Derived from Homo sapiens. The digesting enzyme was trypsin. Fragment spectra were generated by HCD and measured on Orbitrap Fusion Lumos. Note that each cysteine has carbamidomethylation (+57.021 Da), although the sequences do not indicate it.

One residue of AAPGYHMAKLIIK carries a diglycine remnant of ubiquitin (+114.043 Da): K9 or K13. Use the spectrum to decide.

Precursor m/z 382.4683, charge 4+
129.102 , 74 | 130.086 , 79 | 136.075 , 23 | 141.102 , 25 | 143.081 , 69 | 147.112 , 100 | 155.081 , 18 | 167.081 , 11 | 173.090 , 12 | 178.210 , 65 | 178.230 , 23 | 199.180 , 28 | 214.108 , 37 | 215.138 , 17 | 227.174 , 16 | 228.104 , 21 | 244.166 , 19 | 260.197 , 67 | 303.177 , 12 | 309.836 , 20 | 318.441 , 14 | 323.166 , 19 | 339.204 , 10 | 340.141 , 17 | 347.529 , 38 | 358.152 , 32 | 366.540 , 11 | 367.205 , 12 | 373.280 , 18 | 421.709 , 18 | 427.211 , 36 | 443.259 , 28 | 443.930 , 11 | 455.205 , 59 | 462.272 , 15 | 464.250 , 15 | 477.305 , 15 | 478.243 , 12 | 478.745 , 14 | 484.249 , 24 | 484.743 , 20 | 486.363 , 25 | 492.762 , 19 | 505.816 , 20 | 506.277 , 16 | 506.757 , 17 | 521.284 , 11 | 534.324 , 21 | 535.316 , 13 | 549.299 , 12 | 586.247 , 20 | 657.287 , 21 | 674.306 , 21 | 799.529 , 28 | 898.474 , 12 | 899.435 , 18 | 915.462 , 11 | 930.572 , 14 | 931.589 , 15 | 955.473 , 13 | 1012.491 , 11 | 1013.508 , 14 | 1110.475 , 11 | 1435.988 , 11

The peptide is AAPGYHMAK(+114.04)LIIK; the site is K9. Agreement with y1 at 147.112, y2 at 260.197 and y4 at 486.363 is found for K9 but not for K13.

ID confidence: 0.99
Fragment ions: y1-H2O 129.102, y1-NH3 130.086, Y immonium 136.075, b2 143.081, y1 147.112, y2 260.197, HMA internal 340.141, GYH internal 358.152, y3 373.280, PGYH internal 455.205, y4 486.363, y8^2 534.324, PGYHM internal 586.247, y6 799.529, y7 930.572